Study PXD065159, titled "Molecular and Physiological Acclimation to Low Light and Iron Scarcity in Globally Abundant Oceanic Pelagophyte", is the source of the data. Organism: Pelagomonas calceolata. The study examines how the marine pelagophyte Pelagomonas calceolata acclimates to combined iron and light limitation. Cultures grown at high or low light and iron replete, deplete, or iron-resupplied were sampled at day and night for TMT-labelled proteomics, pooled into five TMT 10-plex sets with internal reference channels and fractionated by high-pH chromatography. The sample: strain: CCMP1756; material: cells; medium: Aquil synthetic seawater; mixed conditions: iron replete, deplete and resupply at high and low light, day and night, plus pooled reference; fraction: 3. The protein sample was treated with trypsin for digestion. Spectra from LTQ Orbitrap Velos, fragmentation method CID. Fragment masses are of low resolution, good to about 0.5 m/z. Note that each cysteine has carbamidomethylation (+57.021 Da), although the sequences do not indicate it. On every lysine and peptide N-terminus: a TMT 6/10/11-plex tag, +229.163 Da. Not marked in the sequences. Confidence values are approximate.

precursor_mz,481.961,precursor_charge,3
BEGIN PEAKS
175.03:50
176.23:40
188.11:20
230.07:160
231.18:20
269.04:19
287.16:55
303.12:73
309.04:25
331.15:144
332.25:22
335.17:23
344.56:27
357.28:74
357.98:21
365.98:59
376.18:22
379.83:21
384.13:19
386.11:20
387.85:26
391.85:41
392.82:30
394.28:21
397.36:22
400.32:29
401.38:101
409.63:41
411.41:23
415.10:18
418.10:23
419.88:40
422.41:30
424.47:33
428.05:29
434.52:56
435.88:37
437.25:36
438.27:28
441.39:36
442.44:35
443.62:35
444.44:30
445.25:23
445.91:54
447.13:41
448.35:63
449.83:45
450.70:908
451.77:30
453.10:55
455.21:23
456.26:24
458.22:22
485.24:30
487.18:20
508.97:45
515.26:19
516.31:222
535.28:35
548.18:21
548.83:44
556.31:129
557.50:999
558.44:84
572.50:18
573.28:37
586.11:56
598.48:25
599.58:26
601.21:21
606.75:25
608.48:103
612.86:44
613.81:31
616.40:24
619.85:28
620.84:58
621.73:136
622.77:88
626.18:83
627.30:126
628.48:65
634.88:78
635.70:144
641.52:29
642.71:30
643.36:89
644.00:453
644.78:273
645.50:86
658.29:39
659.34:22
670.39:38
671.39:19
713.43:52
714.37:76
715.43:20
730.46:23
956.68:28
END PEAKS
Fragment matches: {"y(1) +R": 175.03, "y(4) +PTK": 730.46, "y(9)^2+": 557.50, "b(1) +T": 331.15, "b(3) +PG": 485.24, "b(4) +A": 556.31, "b(5) +A": 627.30, "b(6) +S": 714.37, "b(9)^2+ +PTK": 635.70, "b(5) 13C": 628.48, "b(6) 13C": 715.43}
Putative peptide: TPGAASPTKR (confident)
Modified residues: only the fixed ones | Elemental formula: C57[13C]8H112N16[15N]2O18 | Monoisotopic mass: 1442.8611 Da | Backbone bonds with an ion: 6 of 9 | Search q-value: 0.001 | Protein's organism: Pelagomonas calceolata